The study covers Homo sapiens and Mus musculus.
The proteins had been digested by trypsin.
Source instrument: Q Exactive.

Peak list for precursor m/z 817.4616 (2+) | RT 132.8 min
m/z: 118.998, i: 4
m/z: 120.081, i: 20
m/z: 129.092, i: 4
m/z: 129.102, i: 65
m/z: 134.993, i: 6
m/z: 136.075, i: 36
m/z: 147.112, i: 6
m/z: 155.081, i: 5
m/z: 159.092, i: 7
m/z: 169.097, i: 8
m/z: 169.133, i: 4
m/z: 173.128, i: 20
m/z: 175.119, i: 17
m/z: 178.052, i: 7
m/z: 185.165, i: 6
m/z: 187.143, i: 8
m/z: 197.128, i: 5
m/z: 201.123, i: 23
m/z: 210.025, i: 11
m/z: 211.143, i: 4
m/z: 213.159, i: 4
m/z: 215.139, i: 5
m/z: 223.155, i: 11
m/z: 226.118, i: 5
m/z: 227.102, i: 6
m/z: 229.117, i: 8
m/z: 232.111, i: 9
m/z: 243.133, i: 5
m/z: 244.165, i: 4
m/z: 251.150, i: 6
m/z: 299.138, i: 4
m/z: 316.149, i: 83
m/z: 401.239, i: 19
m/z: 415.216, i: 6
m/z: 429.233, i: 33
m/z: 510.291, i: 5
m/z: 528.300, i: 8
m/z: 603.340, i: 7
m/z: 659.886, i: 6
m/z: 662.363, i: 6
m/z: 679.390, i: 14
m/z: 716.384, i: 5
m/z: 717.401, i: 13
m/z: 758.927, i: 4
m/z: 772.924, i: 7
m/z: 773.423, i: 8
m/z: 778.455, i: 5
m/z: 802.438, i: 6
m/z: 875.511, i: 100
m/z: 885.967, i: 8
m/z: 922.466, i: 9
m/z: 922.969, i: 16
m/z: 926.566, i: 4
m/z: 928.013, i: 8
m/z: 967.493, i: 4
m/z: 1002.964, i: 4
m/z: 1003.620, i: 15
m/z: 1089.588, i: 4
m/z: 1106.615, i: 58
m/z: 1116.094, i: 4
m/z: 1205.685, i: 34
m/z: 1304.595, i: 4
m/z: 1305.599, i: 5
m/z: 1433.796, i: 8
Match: SLDIVCKPVPFFLR
Certainty: 0.99
PTMs: none
Molecular formula: C78H124N18O18S
Backbone bonds with an ion: 8 of 13
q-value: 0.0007
Precursor neutral mass: 1632.909 Da
Order not shown by the fragments: S1-L2, C6-K7, P10-L13
Fragment ions:
m/z: 118.998, i: 4, id: none
m/z: 120.081, i: 20, id: F immonium
m/z: 129.092, i: 4, id: none
m/z: 129.102, i: 65, id: none
m/z: 134.993, i: 6, id: none
m/z: 136.075, i: 36, id: none
m/z: 147.112, i: 6, id: none
m/z: 155.081, i: 5, id: none
m/z: 159.092, i: 7, id: none
m/z: 169.097, i: 8, id: none
m/z: 169.133, i: 4, id: int PV-CO
m/z: 173.128, i: 20, id: a2
m/z: 175.119, i: 17, id: y1
m/z: 178.052, i: 7, id: none
m/z: 185.165, i: 6, id: int IV-CO
m/z: 187.143, i: 8, id: none
m/z: 197.128, i: 5, id: int PV
m/z: 201.123, i: 23, id: b2
m/z: 210.025, i: 11, id: none
m/z: 211.143, i: 4, id: none
m/z: 213.159, i: 4, id: int IV
m/z: 215.139, i: 5, id: none
m/z: 223.155, i: 11, id: none
m/z: 226.118, i: 5, id: none
m/z: 227.102, i: 6, id: none
m/z: 229.117, i: 8, id: int LD
m/z: 232.111, i: 9, id: int CK
m/z: 243.133, i: 5, id: none
m/z: 244.165, i: 4, id: none
m/z: 251.150, i: 6, id: none
m/z: 299.138, i: 4, id: none
m/z: 316.149, i: 83, id: b3
m/z: 401.239, i: 19, id: a4
m/z: 415.216, i: 6, id: none
m/z: 429.233, i: 33, id: b4
m/z: 510.291, i: 5, id: b5-H2O
m/z: 528.300, i: 8, id: b5
m/z: 603.340, i: 7, id: y10²⁺
m/z: 659.886, i: 6, id: y11²⁺
m/z: 662.363, i: 6, id: y5-NH3
m/z: 679.390, i: 14, id: y5
m/z: 716.384, i: 5, id: none
m/z: 717.401, i: 13, id: y12²⁺
m/z: 758.927, i: 4, id: none
m/z: 772.924, i: 7, id: none
m/z: 773.423, i: 8, id: none
m/z: 778.455, i: 5, id: y6
m/z: 802.438, i: 6, id: none
m/z: 875.511, i: 100, id: y7
m/z: 885.967, i: 8, id: none
m/z: 922.466, i: 9, id: none
m/z: 922.969, i: 16, id: none
m/z: 926.566, i: 4, id: none
m/z: 928.013, i: 8, id: none
m/z: 967.493, i: 4, id: none
m/z: 1002.964, i: 4, id: none
m/z: 1003.620, i: 15, id: none
m/z: 1089.588, i: 4, id: y9-NH3
m/z: 1106.615, i: 58, id: y9
m/z: 1116.094, i: 4, id: none
m/z: 1205.685, i: 34, id: y10
m/z: 1304.595, i: 4, id: none
m/z: 1305.599, i: 5, id: none
m/z: 1433.796, i: 8, id: y12